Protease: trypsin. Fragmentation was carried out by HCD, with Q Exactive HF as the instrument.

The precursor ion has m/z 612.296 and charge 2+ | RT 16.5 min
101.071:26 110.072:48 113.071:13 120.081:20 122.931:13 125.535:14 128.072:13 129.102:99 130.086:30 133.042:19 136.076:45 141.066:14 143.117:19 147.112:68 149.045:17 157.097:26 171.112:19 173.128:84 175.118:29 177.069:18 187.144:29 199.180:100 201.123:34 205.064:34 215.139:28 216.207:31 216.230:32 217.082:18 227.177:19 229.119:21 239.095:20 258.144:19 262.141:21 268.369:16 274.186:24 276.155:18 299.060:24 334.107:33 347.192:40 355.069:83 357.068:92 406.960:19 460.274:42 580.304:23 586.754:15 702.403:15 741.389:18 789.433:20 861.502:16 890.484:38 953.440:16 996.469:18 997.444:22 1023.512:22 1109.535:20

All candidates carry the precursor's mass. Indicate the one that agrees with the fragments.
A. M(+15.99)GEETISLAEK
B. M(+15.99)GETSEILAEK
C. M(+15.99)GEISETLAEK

Choice B, M(+15.99)GETSEILAEK.

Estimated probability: 0.99
Peak annotations: y1-18 129.102 | y1-17 130.086 | b2-64 141.066 | y1 147.112 | a2 177.069 | b2 205.064 | y2-18 258.144 | y2 276.155 | b3 334.107 | y3 347.192 | y4 460.274 | y6 702.403 | y7 789.433 | y8 890.484